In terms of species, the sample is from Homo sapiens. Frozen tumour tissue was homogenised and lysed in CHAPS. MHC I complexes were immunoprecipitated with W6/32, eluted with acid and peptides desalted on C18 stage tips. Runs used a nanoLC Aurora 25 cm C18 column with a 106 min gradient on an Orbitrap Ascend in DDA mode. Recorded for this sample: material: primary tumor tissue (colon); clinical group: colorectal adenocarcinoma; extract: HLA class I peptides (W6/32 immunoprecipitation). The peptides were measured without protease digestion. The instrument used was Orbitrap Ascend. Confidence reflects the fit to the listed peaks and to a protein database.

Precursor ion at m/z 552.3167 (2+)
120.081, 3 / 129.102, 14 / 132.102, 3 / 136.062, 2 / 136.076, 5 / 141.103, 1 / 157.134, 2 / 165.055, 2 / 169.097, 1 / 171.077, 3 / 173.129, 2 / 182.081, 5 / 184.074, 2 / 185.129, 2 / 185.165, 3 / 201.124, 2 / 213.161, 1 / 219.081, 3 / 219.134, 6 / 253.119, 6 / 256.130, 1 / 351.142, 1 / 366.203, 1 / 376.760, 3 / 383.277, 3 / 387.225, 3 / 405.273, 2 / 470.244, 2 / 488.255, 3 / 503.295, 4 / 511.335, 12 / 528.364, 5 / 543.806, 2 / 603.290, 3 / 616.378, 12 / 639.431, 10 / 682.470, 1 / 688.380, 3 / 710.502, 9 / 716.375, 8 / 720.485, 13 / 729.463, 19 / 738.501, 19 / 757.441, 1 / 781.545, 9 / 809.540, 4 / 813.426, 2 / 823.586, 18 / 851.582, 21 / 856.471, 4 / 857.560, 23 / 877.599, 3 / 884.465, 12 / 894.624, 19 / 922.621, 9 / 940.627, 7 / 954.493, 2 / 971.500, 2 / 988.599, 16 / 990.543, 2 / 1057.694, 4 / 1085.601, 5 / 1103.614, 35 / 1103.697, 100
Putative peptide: DMKLLRQSL (prob. 0.99)
Modifications: none
Formula: C47H86N14O14S
Calculated monoisotopic mass: 1102.6169 Da
Cleavages seen: 8 of 8
Protein: Anoctamin-10 (ANO10, Q9NW15)
Protein positions: 425-433
Peak labels: 857.560: y7, 729.463: y6, 988.599: y8, 616.378: y5, 219.134: y2, 503.295: y4, 132.102: y1, 488.255: b4, 219.081: a2, 470.244: b4-H2O, 543.806: p-NH3^2+, 201.124: y2-H2O, 757.441: b6
Further peaks fit a co-eluting peptide: RLLQKVLAY (2+), giving 182.081: y1, 253.119: y2, 366.203: y3, 383.277: b3, 511.335: b4, 639.431: b5, 738.501: b6, 851.582: b7, 922.621: b8